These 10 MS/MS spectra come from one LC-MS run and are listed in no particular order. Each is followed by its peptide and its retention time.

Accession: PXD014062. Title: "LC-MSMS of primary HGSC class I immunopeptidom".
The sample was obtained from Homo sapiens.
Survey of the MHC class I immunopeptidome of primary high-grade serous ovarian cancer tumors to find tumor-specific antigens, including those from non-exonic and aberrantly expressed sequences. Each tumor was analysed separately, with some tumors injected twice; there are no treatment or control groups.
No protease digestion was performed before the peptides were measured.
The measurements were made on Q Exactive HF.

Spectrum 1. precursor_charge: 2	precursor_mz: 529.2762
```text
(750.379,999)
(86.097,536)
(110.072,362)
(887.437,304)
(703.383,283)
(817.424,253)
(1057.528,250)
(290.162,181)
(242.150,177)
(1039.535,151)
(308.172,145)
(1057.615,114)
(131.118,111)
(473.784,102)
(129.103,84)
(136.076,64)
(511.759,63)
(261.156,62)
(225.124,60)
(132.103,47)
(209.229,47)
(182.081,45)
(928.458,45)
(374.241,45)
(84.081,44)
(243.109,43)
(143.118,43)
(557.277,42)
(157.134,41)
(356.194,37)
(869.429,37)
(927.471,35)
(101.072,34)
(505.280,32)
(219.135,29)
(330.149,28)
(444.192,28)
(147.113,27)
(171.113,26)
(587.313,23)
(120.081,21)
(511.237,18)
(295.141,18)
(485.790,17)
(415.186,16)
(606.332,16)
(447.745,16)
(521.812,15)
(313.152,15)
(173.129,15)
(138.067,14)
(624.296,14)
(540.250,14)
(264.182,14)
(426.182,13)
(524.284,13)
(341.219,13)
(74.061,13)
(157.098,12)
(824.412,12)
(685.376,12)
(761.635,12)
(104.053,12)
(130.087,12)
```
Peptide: GLHPERVSY (90%)
Fragment ions:
  182.08 y1
  524.28 y4
  750.38 y6
  887.44 y7
  171.11 b2
  308.17 b3
  869.43 y7-H2O
  290.16 b3-H2O
  143.12 a2
  86.10 imm(L/I)
  110.07 imm(H)
  136.08 imm(Y)
Another precursor seems to contribute: IQNPTMINK (2+, m/z 529.79): y1 147.11, b2 242.15, y2 261.16, b3 356.19, y3 374.24, y4 505.28, y5 606.33, y6 703.38, y7 817.42
Eluted at 39.0 min

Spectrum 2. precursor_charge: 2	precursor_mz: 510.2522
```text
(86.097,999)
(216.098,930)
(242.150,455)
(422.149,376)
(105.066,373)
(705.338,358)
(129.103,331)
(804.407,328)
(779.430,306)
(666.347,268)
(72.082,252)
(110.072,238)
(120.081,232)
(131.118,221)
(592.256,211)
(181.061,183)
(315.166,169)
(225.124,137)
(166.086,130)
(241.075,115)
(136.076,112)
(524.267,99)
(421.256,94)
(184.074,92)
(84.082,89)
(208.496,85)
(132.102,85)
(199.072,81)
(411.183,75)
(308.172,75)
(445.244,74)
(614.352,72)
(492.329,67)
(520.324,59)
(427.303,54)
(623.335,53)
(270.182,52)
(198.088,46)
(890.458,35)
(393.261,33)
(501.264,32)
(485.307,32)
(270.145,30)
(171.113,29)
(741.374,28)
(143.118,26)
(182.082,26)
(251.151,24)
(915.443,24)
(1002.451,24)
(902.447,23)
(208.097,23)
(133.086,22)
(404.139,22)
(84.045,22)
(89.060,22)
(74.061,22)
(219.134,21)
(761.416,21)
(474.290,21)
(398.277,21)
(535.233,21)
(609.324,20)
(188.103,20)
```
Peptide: SQVLGLHCY (99%)
Fragment ions:
  182.08 y1
  422.15 y3
  535.23 y4
  592.26 y5
  705.34 y6
  804.41 y7
  216.10 b2
  315.17 b3
  404.14 y3-H2O
  915.44 y8-NH3
  198.09 b2-H2O
  199.07 b2-NH3
  188.10 a2
  143.12 int. LG-CO
  171.11 int. LG
  241.08 int. HC
  251.15 int. LH
  270.18 int. VLG
  308.17 int. GLH
  411.18 int. GLHC
  421.26 int. LGLH
  72.08 imm(V)
  84.05 imm(Q-NH3)
  86.10 imm(L/I)
  110.07 imm(H)
  136.08 imm(Y)
Eluted at 70.6 min

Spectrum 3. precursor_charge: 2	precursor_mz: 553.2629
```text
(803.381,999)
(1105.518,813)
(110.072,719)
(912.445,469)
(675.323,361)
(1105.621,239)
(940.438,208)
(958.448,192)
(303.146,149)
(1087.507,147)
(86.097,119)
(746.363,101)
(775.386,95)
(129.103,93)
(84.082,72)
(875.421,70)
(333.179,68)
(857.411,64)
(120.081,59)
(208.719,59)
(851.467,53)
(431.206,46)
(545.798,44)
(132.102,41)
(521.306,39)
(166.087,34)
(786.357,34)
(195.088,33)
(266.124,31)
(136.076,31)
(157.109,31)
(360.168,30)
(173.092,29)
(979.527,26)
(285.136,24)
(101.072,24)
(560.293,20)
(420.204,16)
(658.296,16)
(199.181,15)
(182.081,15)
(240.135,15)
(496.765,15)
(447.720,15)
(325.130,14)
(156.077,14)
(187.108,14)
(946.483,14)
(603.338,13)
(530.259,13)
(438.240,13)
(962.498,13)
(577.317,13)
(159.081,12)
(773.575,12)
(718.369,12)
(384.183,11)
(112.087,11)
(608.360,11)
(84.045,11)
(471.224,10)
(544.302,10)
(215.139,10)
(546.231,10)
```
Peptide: RQFQDAGHF (99%)
Fragment ions:
  166.09 y1
  303.15 y2
  360.17 y3
  431.21 y4
  546.23 y5
  560.29 b4
  675.32 b5
  746.36 b6
  803.38 b7
  940.44 b8
  285.14 y2-H2O
  658.30 b5-NH3
  786.36 b7-NH3
  718.37 a6
  775.39 a7
  912.45 a8
  1105.52 precursor
  195.09 int. GH
  266.12 int. AGH
  84.05 imm(Q-NH3)
  101.07 imm(Q)
  110.07 imm(H)
  112.09 imm(R-NH3)
  120.08 imm(F)
Eluted at 40.2 min

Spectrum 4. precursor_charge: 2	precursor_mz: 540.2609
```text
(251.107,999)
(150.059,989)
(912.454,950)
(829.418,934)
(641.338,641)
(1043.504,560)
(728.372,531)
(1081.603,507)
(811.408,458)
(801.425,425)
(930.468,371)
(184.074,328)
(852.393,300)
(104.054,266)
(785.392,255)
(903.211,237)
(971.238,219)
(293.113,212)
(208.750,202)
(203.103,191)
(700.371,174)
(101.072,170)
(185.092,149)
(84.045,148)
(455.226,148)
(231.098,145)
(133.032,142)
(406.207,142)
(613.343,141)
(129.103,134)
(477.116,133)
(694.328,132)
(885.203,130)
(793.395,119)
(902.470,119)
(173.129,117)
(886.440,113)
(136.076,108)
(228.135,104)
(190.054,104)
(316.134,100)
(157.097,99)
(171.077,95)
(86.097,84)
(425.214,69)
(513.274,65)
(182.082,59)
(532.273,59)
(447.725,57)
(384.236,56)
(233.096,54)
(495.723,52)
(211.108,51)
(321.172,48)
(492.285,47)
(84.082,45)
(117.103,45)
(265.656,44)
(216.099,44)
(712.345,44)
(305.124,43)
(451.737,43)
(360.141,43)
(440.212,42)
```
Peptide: VQREQSTTM (99%)
Fragment ions:
  150.06 y1
  251.11 y2
  852.39 y7
  228.14 b2
  384.24 b3
  513.27 b4
  641.34 b5
  321.17 b5++
  728.37 b6
  829.42 b7
  930.47 b8
  233.10 y2-H2O
  211.11 b2-NH3
  811.41 b7-H2O
  406.21 b7-H2O++
  912.45 b8-H2O
  613.34 a5
  700.37 a6
  801.43 a7
  902.47 a8
  185.09 int. TT-H2O
  203.10 int. TT
  216.10 int. QS
  84.05 imm(E-H2O)
  101.07 imm(Q)
  104.05 imm(M)
Eluted at 17.6 min

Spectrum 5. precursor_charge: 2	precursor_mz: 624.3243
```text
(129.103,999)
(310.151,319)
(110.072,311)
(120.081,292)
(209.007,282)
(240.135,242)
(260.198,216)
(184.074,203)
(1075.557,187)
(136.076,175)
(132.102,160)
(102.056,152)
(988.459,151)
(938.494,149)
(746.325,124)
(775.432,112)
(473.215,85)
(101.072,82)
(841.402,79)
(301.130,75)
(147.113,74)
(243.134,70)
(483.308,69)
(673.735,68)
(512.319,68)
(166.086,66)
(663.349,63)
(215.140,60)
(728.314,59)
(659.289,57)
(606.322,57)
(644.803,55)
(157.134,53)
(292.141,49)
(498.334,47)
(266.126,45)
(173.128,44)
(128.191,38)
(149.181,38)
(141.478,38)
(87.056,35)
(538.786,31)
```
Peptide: ATHYWSLEKL (99%)
Fragment ions:
  132.10 y1
  260.20 y2
  775.43 y6
  938.49 y7
  1075.56 y8
  310.15 b3
  473.22 b4
  659.29 b5
  746.33 b6
  988.46 b8
  292.14 b3-H2O
  728.31 b6-H2O
  841.40 b7-H2O
  215.14 int. LE-CO
  243.13 int. LE
  301.13 int. HY
  102.06 imm(E)
  110.07 imm(H)
  136.08 imm(Y)
Eluted at 79.9 min

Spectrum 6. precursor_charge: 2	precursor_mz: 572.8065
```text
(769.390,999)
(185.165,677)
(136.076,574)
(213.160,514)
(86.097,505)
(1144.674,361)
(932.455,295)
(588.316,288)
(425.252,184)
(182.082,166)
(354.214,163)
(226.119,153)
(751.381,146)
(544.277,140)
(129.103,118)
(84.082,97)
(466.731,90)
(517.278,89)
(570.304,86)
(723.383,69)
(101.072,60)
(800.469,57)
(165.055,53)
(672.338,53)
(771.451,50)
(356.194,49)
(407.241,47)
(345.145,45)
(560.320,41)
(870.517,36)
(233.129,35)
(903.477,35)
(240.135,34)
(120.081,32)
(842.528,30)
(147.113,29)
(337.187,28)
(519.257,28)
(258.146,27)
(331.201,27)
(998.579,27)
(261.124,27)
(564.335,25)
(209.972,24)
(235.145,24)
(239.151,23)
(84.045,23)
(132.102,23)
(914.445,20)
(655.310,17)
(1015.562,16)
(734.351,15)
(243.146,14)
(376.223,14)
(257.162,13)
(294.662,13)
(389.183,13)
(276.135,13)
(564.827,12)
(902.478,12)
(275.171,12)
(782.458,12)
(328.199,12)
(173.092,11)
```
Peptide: IVYPQKAYY (99%)
Fragment ions:
  182.08 y1
  345.15 y2
  544.28 y4
  672.34 y5
  769.39 y6
  932.46 y7
  466.73 y7++
  213.16 b2
  376.22 b3
  800.47 b7
  655.31 y5-NH3
  782.46 b7-H2O
  185.17 a2
  226.12 int. PQ
  233.13 int. YP-CO
  257.16 int. QK
  261.12 int. YP
  328.20 int. QKA
  354.21 int. PQK
  389.18 int. YPQ
  425.25 int. PQKA
  517.28 int. YPQK
  588.32 int. PQKAY
  84.05 imm(Q-NH3)
  84.08 imm(K-NH3)
  86.10 imm(L/I)
  101.07 imm(Q)
  136.08 imm(Y)
Eluted at 53.9 min

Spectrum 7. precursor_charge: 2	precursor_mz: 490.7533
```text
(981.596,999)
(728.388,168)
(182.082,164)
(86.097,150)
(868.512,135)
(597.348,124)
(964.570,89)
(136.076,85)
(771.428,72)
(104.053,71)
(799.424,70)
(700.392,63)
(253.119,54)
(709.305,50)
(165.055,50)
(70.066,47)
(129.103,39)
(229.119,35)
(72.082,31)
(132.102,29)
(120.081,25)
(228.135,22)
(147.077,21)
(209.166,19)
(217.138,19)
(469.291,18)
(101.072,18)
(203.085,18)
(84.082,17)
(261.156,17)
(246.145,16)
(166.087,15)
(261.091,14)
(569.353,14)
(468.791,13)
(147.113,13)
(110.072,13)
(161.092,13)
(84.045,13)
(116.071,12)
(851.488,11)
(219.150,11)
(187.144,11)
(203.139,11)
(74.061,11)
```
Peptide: RQLAGAMAY (99%)
Fragment ions:
  182.08 y1
  253.12 y2
  469.29 b4
  597.35 b6
  728.39 b7
  799.42 b8
  569.35 a6
  700.39 a7
  771.43 a8
  84.05 imm(Q-NH3)
  86.10 imm(L/I)
  101.07 imm(Q)
  104.05 imm(M)
  136.08 imm(Y)
Eluted at 47.6 min

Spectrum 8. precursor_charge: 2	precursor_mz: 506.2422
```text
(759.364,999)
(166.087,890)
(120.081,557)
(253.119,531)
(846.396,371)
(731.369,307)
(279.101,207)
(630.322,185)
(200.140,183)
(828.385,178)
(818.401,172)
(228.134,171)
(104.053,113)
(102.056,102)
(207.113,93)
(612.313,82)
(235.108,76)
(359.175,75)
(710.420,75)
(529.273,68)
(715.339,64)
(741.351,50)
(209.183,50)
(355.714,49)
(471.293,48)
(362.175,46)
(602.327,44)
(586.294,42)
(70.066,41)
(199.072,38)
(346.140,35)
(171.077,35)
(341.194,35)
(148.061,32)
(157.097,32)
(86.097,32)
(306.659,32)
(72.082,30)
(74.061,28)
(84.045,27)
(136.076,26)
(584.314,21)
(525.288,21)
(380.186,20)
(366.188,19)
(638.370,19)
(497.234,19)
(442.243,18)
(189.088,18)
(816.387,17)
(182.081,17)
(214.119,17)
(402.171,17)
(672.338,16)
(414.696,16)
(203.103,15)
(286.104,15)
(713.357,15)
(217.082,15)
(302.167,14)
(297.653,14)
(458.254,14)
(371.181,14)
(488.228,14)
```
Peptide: SPRTSTESF (99%)
Fragment ions:
  166.09 y1
  253.12 y2
  341.19 b3
  442.24 b4
  529.27 b5
  630.32 b6
  759.36 b7
  380.19 b7++
  846.40 b8
  235.11 y2-H2O
  612.31 b6-H2O
  306.66 b6-H2O++
  741.35 b7-H2O
  371.18 b7-H2O++
  828.39 b8-H2O
  414.70 b8-H2O++
  157.10 a2
  602.33 a6
  731.37 a7
  818.40 a8
  497.23 precursor-H2O++
  171.08 int. TS-H2O
  189.09 int. TS
  199.07 int. ES-H2O
  217.08 int. ES
  70.07 imm(P)
  74.06 imm(T)
  84.05 imm(E-H2O)
  102.06 imm(E)
  120.08 imm(F)
Eluted at 31.5 min

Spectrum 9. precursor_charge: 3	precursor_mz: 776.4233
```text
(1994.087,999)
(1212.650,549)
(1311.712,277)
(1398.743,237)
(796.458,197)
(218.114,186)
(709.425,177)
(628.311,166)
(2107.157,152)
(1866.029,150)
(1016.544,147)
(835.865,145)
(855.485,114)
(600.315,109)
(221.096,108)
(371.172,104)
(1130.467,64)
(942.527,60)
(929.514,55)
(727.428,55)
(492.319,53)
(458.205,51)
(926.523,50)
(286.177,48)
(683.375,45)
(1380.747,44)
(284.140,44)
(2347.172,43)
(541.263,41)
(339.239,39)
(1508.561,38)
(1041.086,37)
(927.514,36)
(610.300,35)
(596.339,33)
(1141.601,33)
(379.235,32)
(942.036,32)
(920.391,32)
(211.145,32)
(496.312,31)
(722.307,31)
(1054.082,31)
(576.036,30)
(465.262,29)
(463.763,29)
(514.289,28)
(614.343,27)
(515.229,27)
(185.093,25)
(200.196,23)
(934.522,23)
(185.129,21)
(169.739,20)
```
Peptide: LRTWGLQATNAVSPLKEQIMA (99%)
Fragment ions:
  221.10 y2
  929.51 y8
  465.26 y8++
  1016.54 y9
  614.34 b5
  727.43 b6
  855.49 b7
  926.52 b8
  463.76 b8++
  514.29 b9++
  1141.60 b10
  1212.65 b11
  1311.71 b12
  1398.74 b13
  1866.03 b17
  1994.09 b18
  2107.16 b19
  1054.08 b19++
  596.34 b5-H2O
  709.43 b6-H2O
  1380.75 b13-H2O
  185.09 int. SP
  211.15 int. PL
  339.24 int. PLK
Eluted at 90.1 min

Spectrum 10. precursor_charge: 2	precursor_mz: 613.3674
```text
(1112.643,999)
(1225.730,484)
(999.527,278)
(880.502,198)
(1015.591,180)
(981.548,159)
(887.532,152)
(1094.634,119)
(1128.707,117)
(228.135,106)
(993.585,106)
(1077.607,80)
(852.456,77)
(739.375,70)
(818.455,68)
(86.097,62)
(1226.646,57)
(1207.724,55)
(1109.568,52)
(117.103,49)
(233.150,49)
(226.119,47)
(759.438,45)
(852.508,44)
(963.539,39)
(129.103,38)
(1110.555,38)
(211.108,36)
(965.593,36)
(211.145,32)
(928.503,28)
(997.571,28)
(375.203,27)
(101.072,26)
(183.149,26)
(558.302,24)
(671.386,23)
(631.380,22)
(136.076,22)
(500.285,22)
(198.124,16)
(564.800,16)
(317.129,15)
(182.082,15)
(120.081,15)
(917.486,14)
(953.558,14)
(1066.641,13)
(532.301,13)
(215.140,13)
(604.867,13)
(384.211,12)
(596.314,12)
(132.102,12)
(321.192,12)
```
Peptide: IPQKQREITL (99%)
Fragment ions:
  132.10 y1
  233.15 y2
  631.38 y5
  759.44 y6
  887.53 y7
  1015.59 y8
  1112.64 y9
  211.15 b2
  880.50 b7
  993.59 b8
  1094.63 b9
  215.14 y2-H2O
  321.19 b3-H2O
  1077.61 b9-NH3
  183.15 a2
  852.51 a7
  965.59 a8
  1066.64 a9
  1225.73 precursor
  198.12 int. PQ-CO
  226.12 int. PQ
  500.29 int. REIT
  86.10 imm(L/I)
  101.07 imm(Q)
Eluted at 48.0 min